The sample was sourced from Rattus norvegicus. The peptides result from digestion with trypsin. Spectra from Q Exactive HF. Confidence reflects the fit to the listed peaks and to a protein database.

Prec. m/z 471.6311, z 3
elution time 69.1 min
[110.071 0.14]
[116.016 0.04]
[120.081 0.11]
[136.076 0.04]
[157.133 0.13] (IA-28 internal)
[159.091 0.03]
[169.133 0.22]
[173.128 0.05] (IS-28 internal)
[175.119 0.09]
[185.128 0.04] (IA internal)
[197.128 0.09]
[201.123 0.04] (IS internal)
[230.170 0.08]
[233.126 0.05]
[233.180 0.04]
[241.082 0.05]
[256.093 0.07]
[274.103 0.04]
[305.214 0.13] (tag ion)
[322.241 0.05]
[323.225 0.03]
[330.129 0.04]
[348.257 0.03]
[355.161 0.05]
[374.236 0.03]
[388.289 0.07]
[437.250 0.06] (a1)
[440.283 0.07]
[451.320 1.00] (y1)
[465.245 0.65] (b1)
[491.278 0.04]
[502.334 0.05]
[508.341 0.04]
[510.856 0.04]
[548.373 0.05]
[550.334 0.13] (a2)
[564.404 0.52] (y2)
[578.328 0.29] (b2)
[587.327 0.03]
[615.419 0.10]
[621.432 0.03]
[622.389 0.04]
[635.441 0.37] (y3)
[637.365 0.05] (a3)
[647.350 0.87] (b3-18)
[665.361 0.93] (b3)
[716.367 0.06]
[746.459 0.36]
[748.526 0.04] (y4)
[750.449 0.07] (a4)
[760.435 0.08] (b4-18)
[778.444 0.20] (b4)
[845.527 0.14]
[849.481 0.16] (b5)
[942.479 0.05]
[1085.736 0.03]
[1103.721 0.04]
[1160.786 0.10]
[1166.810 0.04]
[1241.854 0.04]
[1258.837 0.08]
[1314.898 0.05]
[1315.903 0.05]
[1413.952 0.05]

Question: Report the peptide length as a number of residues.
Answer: 7 residues long.

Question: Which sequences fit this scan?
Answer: [TMTpro]-C[Carbamidomethyl]ISIALK[TMTpro]
Certainty: very high

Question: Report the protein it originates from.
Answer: DnaJ (Hsp40) homolog, subfamily B, member 12 (Dnajb12, Q5FVC4), residues 11 to 17.